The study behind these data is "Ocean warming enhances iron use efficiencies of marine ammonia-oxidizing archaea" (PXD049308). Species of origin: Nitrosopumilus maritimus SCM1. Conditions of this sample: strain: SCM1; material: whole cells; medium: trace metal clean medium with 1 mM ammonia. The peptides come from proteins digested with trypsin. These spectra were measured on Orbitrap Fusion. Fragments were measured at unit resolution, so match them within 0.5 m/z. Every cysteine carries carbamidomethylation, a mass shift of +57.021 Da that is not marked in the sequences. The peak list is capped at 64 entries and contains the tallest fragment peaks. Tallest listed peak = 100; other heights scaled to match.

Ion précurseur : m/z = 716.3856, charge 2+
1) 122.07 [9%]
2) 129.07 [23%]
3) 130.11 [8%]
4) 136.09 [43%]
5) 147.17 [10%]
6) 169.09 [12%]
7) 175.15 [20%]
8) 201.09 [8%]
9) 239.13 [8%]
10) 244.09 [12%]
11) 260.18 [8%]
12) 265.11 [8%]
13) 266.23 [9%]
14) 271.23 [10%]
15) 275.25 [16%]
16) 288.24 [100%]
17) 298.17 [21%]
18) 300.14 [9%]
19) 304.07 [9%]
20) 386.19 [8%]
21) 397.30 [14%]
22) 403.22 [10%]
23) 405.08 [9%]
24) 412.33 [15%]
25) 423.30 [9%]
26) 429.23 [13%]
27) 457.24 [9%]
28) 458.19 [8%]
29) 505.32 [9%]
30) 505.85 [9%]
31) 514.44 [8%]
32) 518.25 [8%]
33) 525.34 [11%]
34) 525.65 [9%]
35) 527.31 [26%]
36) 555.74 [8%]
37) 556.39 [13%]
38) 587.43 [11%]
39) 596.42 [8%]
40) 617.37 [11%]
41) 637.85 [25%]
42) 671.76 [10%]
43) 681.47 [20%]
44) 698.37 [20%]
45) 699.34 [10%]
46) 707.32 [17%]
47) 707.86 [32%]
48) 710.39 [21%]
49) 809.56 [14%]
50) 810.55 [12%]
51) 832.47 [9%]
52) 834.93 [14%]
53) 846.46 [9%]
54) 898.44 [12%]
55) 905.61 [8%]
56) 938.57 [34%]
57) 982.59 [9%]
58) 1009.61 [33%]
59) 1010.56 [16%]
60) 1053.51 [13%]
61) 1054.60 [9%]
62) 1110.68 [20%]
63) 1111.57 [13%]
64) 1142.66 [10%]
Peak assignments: immonium Y 136.09, y1 147.17, y2 275.25, b3-H2O 304.07, y3 412.33, b4 423.30, y9++ 505.32, y4 525.34, y5 596.42, parent-H2O++ 707.86, y6 710.39, y7 809.56, y8 938.57, y9 1009.61, y9 isotope 1010.56, y10 1110.68, y10 isotope 1111.57
Likeliest peptide: ASYTAEVNAIHKK, 99%
Elemental formula: C63H102N18O20; Calculated mass: 1430.7518 Da; Precursor mass error: +3.4 ppm; Backbone bonds with an ion: 10 of 12; From protein: Uncharacterized protein (Nmar_0946, A9A2D1); Organism: Nitrosopumilus maritimus; Neutral mass: 1430.757 Da